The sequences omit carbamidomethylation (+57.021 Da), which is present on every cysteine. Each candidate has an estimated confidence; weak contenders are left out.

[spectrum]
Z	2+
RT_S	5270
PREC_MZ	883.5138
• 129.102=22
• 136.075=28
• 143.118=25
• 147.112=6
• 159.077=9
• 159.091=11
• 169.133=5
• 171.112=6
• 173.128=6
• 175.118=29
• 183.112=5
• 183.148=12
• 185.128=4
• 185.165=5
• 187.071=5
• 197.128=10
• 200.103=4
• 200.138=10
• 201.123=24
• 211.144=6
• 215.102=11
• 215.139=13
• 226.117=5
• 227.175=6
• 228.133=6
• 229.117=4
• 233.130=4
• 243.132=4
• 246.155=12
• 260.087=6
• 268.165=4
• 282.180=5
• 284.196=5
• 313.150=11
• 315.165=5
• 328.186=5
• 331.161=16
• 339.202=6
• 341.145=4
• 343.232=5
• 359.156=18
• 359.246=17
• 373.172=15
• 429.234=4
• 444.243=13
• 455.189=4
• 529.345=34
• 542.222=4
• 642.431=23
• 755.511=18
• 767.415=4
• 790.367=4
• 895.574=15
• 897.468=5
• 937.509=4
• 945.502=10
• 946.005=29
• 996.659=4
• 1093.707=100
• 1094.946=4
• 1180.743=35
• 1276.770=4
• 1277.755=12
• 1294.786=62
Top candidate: ISDGVNSPLQLLGLLAR
Confidence: very strong, 99%
Chemical formula: C78H136N22O24
Monoisotopic mass: 1765.0098 Da
Precursor error: +1.8 ppm
Cleavages seen: 12 of 16
Protein match: Replication factor C C-terminal domain-containing protein (PTTT1_LOCUS36543, A0A8J9T8N7)
Stretches of unproven order: I1-S2, D3-G4, L9-Q10, G13-L14
Assigned peaks: 143.12 [LG-CO internal]; 171.11 [LG internal]; 173.13 [a2]; 175.12 [y1]; 183.11 [b2-H2O]; 183.15 [PL-CO internal]; 185.13 [LA internal]; 201.12 [b2]; 211.14 [PL internal]; 227.18 [LL internal]; 246.16 [y2]; 260.09 [SDG internal]; 284.20 [LLG internal]; 339.20 [PLQ internal]; 359.16 [SDGV internal]; 359.25 [y3]; 373.17 [b4]; 529.35 [y5]; 642.43 [y6]; 755.51 [y7]; 996.66 [y9]; 1093.71 [y10]; 1180.74 [y11]; 1276.77 [y12-H2O]; 1277.76 [y12-NH3]; 1294.79 [y12]

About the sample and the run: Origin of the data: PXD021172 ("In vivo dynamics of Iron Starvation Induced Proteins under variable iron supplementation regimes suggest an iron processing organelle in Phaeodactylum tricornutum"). The sample analysed here came from Phaeodactylum tricornutum. Experimental condition: material: cells. enzyme=trypsin. Run on Q Exactive Plus.